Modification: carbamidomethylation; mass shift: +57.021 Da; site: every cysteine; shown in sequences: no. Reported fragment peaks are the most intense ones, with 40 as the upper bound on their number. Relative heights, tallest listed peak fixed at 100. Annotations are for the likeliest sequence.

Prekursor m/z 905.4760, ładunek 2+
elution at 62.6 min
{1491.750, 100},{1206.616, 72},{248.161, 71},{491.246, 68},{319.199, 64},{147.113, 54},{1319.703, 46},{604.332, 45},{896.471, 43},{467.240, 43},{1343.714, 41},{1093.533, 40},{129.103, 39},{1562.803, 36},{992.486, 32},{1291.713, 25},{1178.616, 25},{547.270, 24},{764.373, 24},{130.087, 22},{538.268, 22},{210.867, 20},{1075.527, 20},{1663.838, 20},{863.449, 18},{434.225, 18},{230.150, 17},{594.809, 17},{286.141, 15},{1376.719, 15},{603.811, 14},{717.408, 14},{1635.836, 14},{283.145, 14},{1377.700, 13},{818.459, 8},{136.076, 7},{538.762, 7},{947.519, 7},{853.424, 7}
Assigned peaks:
m/z 129.103: y(1)-H2O
m/z 130.087: y(1)-NH3
m/z 136.076: Y immonium
m/z 147.113: y(1)
m/z 230.150: y(2)-H2O
m/z 248.161: y(2)
m/z 283.145: a(2)
m/z 286.141: internal LGD
m/z 319.199: y(3)
m/z 434.225: y(4)
m/z 467.240: b(3)
m/z 491.246: y(5)
m/z 538.268: b(9)-H2O^2
m/z 538.762: b(9)-NH3^2
m/z 547.270: b(9)^2
m/z 594.809: b(10)-H2O^2
m/z 603.811: b(10)^2
m/z 604.332: y(6)
m/z 717.408: y(7)
m/z 764.373: b(6)
m/z 818.459: y(8)
m/z 863.449: b(7)
m/z 896.471: precursor-H2O^2
m/z 992.486: b(8)
m/z 1075.527: b(9)-H2O
m/z 1093.533: b(9)
m/z 1178.616: a(10)
m/z 1206.616: b(10)
m/z 1291.713: a(11)
m/z 1319.703: b(11)
m/z 1343.714: y(13)
m/z 1376.719: b(12)
m/z 1491.750: b(13)
m/z 1562.803: b(14)
m/z 1635.836: a(15)
m/z 1663.838: b(15)
Possible sequences:
* YFRPAEVETLLGDATK - very strong, 99%
Calculated monoisotopic mass: 1808.9309 Da
Share of listed intensity explained: 96%
Bond coverage: 11 of 15
Species: Brucella abortus
Observed mass: 1808.937 Da

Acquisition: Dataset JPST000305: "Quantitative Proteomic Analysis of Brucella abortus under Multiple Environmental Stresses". This sample is of Brucella abortus origin. Sample conditions: strain: 104-M; material: cells. Protease: trypsin. Acquired on Q Exactive.